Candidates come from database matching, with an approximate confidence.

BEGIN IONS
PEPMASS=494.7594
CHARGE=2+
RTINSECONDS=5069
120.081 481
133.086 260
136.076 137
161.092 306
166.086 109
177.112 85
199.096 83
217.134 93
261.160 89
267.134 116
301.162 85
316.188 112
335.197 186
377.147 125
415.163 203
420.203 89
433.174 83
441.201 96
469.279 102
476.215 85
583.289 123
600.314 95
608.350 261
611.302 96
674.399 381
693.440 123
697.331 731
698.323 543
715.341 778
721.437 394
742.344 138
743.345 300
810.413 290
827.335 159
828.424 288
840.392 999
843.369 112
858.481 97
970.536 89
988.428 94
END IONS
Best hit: QPLFNDIAA (0.90)
Elemental formula: C45H69N11O14 | Theoretical neutral mass: 987.5025 Da | Bonds covered: 3 of 8 | Protein: AP-1 complex subunit gamma-1 (AP1G1, O43747) | Position in protein: 694-702 | Taxon: Homo sapiens | Neutral mass: 987.504 Da
Annotation: 161.09 y2; 600.31 b5; 715.34 b6; 828.42 b7; 583.29 b5-17; 697.33 b6-18; 698.32 b6-17; 810.41 b7-18; 261.16 internal-LF; 377.15 internal-FND; 120.08 F immonium

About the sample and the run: The sample analysed here came from Homo sapiens. The sample: material: primary tumor tissue (colon); clinical group: colorectal adenocarcinoma; extract: HLA class I peptides (W6/32 immunoprecipitation). Peptides analyzed as is, no protease digest. The data come from Orbitrap Ascend.